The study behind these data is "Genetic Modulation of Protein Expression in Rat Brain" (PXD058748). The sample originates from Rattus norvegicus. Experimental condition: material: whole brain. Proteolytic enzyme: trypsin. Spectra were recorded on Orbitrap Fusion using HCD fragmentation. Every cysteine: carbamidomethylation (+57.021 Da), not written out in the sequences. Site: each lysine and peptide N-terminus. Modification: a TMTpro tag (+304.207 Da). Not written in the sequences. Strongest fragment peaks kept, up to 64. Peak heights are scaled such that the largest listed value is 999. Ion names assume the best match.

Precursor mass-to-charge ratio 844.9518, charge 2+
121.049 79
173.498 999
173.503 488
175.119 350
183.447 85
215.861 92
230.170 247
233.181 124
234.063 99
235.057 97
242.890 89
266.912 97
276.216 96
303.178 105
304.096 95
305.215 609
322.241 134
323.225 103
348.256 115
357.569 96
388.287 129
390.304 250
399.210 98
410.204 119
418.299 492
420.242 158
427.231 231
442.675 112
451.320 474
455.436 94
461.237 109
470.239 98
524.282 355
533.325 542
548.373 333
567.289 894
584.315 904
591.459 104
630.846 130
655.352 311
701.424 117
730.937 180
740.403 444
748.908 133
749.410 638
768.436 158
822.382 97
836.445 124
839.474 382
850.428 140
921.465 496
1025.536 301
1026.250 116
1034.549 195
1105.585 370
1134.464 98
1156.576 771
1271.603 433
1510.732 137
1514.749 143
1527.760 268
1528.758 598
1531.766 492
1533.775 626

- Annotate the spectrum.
    175.119 y1
  303.178 y2
  584.315 y5
  655.352 y6
  768.436 y7
  839.474 y8
  420.242 y8++
  1025.536 y10
  1156.576 y11
  1271.603 y12
  418.299 b1
  533.325 b2
  850.428 b5
  921.465 b6
  1034.549 b7
  1105.585 b8
  470.239 y4-NH3
  567.289 y5-NH3
  390.304 a1
  836.445 prec-NH3++
  304.096 int(DMG)
  410.204 int(PPSQ)
  305.215 tag ion

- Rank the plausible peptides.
  * LDMGEALAPPSQR (0.99)

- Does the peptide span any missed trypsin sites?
  Zero.

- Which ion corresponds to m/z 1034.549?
  What appears at m/z 1034.549 is b7, namely the first 7 residues (LDMGEAL), charge 1+.

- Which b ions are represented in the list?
  b1, b2, b5, b6, b7 and b8.

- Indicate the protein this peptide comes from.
  Proline-, glutamic acid- and leucine-rich protein 1 (Pelp1, Q56B11), residues 500 to 512.